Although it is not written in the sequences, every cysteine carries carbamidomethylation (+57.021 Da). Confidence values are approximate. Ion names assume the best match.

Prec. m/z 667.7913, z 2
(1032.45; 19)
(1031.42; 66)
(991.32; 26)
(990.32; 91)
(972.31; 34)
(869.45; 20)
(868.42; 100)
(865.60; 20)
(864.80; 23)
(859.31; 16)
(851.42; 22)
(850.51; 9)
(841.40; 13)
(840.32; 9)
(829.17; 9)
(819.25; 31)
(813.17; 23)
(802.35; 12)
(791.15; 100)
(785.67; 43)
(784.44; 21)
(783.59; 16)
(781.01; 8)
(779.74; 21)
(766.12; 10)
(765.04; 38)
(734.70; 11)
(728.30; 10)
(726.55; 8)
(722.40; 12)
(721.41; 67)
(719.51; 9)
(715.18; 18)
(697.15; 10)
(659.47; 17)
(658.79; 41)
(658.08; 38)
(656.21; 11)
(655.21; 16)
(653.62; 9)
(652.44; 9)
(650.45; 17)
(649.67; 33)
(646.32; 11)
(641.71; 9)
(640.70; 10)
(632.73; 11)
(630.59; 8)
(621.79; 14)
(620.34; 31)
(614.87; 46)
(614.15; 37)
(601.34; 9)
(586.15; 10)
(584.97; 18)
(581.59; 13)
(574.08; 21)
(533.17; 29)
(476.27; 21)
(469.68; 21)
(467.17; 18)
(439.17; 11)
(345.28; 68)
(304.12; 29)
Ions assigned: 304.12 [b3], 345.28 [y3], 439.17 [a4], 467.17 [b4], 476.27 [y4], 533.17 [y5], 614.15 [b5], 620.34 [y6], 658.79 [p-H2O²⁺], 715.18 [b6], 721.41 [y7], 722.40 [y7+i], 802.35 [b7], 841.40 [b8-H2O], 851.42 [y8-NH3], 859.31 [b8], 868.42 [y8], 869.45 [y8+i], 972.31 [b9-H2O], 990.32 [b9], 991.32 [b9+i], 1031.42 [y9], 1032.45 [y9+i]
Suggested sequence: DGMYFTSGMPTK, probability 0.99
Mods: none
Calculated mass: 1333.5683 Da
Precursor mass error: -0.2 ppm
Backbone bonds with an ion: 7 of 11
From protein: SEA domain-containing protein (CGI_10026807, K1QCS2)
Location: 170-181
Taxon: Magallana gigas
Order not shown by the fragments: D1-M3, P10-K12

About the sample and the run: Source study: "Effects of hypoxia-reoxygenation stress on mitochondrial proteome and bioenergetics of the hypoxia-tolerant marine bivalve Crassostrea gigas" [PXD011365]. The sample derives from Magallana gigas. The sample: material: gill mitochondria; extract: phosphoprotein-enriched mitochondrial proteins. Protease used: trypsin. Expect fragment mass errors of up to 0.5 m/z.